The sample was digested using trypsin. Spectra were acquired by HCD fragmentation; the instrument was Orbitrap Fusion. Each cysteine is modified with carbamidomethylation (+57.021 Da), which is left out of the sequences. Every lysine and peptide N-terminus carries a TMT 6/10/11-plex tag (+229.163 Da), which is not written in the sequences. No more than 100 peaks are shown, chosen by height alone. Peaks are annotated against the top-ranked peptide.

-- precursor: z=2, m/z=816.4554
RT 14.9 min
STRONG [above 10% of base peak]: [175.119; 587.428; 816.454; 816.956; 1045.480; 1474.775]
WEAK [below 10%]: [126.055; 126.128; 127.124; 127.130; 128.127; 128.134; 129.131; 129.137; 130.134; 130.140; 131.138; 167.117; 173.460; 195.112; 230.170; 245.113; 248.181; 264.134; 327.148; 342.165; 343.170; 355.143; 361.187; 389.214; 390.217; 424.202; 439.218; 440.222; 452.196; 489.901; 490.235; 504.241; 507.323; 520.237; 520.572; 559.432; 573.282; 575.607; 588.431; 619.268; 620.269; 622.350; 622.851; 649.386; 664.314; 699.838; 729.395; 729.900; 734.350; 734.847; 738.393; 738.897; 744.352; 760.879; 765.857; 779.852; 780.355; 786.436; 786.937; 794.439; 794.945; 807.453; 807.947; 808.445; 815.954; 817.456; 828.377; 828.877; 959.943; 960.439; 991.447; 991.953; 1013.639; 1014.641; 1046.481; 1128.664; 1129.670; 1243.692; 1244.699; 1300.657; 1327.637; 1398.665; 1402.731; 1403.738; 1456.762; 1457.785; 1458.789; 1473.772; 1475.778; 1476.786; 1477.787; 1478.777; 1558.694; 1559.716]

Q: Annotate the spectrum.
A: {"175.119": "y_1", "389.214": "y_3", "504.241": "y_4", "619.268": "y_5", "1045.480": "y_9", "587.428": "b_1", "1013.639": "b_5", "507.323": "b_5++", "1128.664": "b_6", "1243.692": "b_7", "622.350": "b_7++", "1457.785": "b_9", "729.395": "b_9++", "559.432": "a_1", "807.453": "p-H2O++", "807.947": "p-NH3++", "816.454": "p++", "230.170": "intact tag", "126.128": "reporter", "127.124": "reporter", "127.130": "reporter", "128.127": "reporter", "128.134": "reporter", "129.131": "reporter", "129.137": "reporter", "130.134": "reporter", "130.140": "reporter", "131.138": "reporter", "390.217": "y_3 isotope", "588.431": "b_1 isotope", "620.269": "y_5 isotope", "622.851": "b_7++ isotope", "729.900": "b_9++ isotope", "808.445": "p-NH3++ isotope", "816.956": "p++ isotope", "817.456": "p++ 2nd isotope", "1014.641": "b_5 isotope", "1046.481": "y_9 isotope", "1129.670": "b_6 isotope", "1244.699": "b_7 isotope", "1458.789": "b_9 isotope"}

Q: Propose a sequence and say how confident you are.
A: KPITDDDVDR
Posterior probability: 99%
Next best: none close